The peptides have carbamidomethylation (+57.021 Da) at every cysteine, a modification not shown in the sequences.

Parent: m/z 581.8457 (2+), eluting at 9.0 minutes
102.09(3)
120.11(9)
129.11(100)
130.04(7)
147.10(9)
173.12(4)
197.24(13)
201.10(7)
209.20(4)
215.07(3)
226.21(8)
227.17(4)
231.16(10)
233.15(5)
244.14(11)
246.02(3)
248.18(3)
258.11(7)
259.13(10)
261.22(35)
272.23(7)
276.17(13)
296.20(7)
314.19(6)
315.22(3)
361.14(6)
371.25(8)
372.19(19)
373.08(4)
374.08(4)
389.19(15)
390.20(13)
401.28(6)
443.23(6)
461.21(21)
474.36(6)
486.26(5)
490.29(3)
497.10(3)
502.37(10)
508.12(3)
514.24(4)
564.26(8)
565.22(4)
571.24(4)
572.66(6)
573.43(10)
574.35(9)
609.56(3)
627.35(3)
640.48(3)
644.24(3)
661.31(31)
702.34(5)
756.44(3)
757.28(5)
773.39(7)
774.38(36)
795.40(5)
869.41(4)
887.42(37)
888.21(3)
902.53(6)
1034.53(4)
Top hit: KFLLSLAENK
Chance of being right: 99%
Chemical formula: C54H91N13O15; Precursor error: +0.9 ppm; Explained intensity: 70%; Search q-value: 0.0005; Stretches of unproven order: none
What each peak is:
  120.11 F immonium
  129.11 y1-18
  147.10 y1
  244.14 y2-17
  248.18 a2
  258.11 b2-18
  259.13 b2-17
  261.22 y2
  276.17 b2
  371.25 b3-18
  372.19 b3-17 or y3-18
  389.19 b3
  390.20 y3
  443.23 y4-18
  461.21 y4
  474.36 a4
  502.37 b4
  574.35 y5
  644.24 y6-17
  661.31 y6
  702.34 b6
  773.39 b7
  774.38 y7
  869.41 y8-18
  887.42 y8
  902.53 b8
  1034.53 y9

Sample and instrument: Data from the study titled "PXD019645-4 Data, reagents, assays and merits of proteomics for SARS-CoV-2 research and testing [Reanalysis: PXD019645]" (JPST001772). Digested with trypsin. Recorded on Orbitrap Fusion Lumos. Fragments were measured at unit resolution, so match them within 0.5 m/z.